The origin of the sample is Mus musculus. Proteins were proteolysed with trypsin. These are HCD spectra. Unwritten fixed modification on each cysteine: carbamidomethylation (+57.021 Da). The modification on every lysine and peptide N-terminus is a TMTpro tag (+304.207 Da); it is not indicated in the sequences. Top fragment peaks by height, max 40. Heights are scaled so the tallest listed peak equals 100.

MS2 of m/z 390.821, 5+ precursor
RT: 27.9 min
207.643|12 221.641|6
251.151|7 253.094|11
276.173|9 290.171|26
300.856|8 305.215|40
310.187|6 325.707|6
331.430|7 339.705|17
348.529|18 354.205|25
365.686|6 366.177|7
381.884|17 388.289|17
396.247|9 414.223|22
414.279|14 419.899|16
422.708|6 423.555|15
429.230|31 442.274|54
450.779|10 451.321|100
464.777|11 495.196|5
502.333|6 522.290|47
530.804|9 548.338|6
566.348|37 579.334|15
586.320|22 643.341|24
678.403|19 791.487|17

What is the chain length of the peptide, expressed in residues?
Length: 11 residues.

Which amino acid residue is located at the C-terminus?
Residue: lysine (K).

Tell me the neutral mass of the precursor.
1949.069 Da; that is (m/z − 1.00728) times 5.

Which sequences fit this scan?
HHVLHDQNVDK
Reliability: very strong, 99%

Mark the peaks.
221.641  b1^2
251.151  internal LH
253.094  internal HD
290.171  b2^2
305.215  tag ion
310.187  b5^3
339.705  b3^2
348.529  b6^3
366.177  internal LHD
396.247  b4^2
414.279  a1
429.230  b8^3
442.274  b1
451.321  y1
464.777  b5^2
495.196  internal HDQN
522.290  b6^2
548.338  y2-18
566.348  y2
579.334  b2
586.320  b7^2
643.341  b8^2
678.403  b3
791.487  b4

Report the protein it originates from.
2-oxoglutarate dehydrogenase complex component E1 (Ogdh, Q60597), residues 687 to 697.